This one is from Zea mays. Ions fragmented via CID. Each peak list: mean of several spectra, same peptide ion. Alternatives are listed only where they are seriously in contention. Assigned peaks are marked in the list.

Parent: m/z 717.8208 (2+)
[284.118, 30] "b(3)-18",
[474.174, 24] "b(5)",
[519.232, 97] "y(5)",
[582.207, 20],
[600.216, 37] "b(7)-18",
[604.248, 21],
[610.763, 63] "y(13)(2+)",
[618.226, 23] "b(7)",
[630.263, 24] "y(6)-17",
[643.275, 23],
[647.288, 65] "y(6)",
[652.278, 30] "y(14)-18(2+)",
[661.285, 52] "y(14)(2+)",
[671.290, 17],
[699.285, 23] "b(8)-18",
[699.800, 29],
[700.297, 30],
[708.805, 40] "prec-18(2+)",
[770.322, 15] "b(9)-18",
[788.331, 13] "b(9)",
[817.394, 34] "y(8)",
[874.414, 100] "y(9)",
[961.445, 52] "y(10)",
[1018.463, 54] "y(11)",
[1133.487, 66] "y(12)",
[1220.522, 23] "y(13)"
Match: (+42.01)-ATSN(+0.98)GSGVAQGEEGK
Chance of being right: 0.99
Mods: acetylation on the N-terminus and deamidation on N4; Theoretical neutral mass: 1433.6270 Da; Residues whose order the peaks leave open: V8-A9, G11-K15